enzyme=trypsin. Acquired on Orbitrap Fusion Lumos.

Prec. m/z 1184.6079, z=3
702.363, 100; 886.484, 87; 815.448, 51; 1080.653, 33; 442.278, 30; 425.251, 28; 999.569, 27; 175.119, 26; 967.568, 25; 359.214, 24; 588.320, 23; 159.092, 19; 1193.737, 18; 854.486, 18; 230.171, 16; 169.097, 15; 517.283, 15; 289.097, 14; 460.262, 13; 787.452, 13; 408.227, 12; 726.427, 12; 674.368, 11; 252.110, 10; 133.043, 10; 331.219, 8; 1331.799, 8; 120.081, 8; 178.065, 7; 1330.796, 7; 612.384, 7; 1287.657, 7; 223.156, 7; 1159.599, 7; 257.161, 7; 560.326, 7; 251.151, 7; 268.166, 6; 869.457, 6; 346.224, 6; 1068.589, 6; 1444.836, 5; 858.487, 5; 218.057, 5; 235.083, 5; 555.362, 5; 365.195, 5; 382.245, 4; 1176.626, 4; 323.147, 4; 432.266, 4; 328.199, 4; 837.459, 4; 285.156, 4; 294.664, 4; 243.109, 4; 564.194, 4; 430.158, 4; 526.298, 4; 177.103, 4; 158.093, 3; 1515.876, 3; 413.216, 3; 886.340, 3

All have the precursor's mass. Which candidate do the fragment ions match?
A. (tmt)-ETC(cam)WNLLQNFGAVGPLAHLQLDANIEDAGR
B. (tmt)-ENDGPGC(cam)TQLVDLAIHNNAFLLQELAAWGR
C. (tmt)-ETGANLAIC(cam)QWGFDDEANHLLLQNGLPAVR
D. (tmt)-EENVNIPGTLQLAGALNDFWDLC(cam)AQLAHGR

(C)
Matched b and y ions per candidate: 3 for A, 2 for B, 22 for C and 2 for D.

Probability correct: 99%
Fragment assignments: y1 175.119, y4 442.278, y5 555.362, y6 612.384, y7 726.427, y8 854.486, y9 967.568, y10 1080.653, y11 1193.737, y12 1330.796, y13 1444.836, y14 1515.876, b1 359.214, b2 460.262, b3 517.283, b4 588.320, b5 702.363, b6 815.448, b7 886.484, b8 999.569, b9 1159.599, b10 1287.657, y1-NH3 158.093, y2-NH3 257.161, y3-NH3 328.199, y4-NH3 425.251, y8-NH3 837.459, b7-NH3 869.457, a1 331.219, a2 432.266, a4 560.326, a5 674.368, a6 787.452, a7 858.487, PA internal 169.097, HL-CO internal 223.156, QN internal 243.109, HL internal 251.151, NH internal 252.110, GLP internal 268.166, NGL internal 285.156, C(cam)Q internal 289.097, ANH internal 323.147, NHL internal 365.195, LQNG internal 413.216, DEAN internal 430.158, imm(F) 120.081, imm(C(cam)) 133.043, imm(W) 159.092, cleaved tag 230.171, y12 13C 1331.799